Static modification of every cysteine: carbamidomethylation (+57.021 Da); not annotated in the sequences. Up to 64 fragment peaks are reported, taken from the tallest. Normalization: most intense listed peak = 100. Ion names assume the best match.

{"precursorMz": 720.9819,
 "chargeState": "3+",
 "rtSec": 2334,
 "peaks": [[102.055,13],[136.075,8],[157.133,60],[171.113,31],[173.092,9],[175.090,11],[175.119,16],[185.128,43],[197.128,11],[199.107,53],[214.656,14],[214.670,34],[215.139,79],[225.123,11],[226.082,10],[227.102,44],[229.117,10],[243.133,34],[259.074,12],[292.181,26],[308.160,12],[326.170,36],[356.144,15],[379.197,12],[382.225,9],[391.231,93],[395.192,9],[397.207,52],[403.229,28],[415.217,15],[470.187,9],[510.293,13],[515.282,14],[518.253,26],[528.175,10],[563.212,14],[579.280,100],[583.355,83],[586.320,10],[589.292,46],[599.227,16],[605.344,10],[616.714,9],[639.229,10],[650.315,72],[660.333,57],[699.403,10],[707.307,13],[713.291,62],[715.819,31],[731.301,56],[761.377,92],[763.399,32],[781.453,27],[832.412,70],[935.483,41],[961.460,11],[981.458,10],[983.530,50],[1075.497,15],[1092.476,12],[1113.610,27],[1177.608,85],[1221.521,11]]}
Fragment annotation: 175.119 [y(1)+], 403.229 [y(3)+], 518.253 [y(4)+], 589.292 [y(5)+], 660.333 [y(6)+], 761.377 [y(7)+], 832.412 [y(8)+], 961.460 [y(9)+], 1075.497 [y(10)+], 715.819 [y(13)++], 563.212 [b(5)+], 731.301 [b(7)+], 707.307 [y(13)-NH3++], 259.074 [b(2)-NH3+], 713.291 [b(7)-H2O+], 356.144 [internal PEE], 395.192 [internal PAPE], 470.187 [internal PEEN], 599.227 [internal PEENE], 102.055 [E immonium]
Best hit: QM[Oxidation]EGTPAPEENEATAADIDR
Chance of being right: 0.99
Intensity explained: 31%
Bonds covered: 11 of 19
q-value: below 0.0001
Measured neutral mass: 2159.924 Da
Residues the ladder does not order: Q1-T5, P6-A7, P8-E10, I18-D19

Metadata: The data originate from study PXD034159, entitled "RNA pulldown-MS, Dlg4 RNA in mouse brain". The material is from Mus musculus. The sample: material: brain lysate; extract: RNA pulldown eluate (biotin elution). Protease: trypsin. Mass spectrometer used: Q Exactive HF.